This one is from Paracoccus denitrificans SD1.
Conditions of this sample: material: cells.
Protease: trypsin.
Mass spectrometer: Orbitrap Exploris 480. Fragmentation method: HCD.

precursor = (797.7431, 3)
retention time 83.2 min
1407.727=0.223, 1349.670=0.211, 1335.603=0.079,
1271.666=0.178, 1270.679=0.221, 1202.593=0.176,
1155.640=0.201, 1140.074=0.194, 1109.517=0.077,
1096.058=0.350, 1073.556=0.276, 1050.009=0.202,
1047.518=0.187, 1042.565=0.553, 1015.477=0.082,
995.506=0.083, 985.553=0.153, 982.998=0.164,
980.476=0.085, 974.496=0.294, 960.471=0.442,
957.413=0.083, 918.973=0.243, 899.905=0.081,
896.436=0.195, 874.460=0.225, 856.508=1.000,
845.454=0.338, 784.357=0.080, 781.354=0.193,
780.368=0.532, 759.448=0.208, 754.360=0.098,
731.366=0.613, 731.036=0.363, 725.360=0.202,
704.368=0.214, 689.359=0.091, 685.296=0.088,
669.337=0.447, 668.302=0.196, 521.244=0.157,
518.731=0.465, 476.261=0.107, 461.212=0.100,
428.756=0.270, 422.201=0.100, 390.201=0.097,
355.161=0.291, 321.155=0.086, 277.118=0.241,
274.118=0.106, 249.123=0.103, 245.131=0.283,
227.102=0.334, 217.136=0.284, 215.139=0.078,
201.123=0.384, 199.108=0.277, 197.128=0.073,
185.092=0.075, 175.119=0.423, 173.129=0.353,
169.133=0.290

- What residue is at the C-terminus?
  Arginine [R].

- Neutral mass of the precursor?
  Take the m/z, subtract 1.00728, multiply what remains by 3, and you get 2390.207 Da.

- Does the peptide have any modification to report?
  No modifications to list.

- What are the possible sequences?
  {"ISPEQMQAVHDIGEPGLLFGPR": "probable"}

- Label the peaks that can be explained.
  175.119 is y1 +R, 476.261 is y4 +FGP, 759.448 is y7 +GLL, 856.508 is y8 +P, 428.756 is y8^2, 985.553 is y9 +E, 1042.565 is y10 +G, 1155.640 is y11 +I, 1270.679 is y12 +D, 1407.727 is y13 +H, 704.368 is y13^2, 918.973 is y17^2, 982.998 is y18^2 +Q, 1047.518 is y19^2 +E, 1096.058 is y20^2 +P, 731.036 is y20^3, 201.123 is b2 +IS, 1349.670 is b12, 974.496 is y18-NH3^2, 668.302 is b6-H2O, 173.129 is a2, 355.161 is internal PEQ, 685.296 is internal PEQMQA, 731.366 is y20^3 13C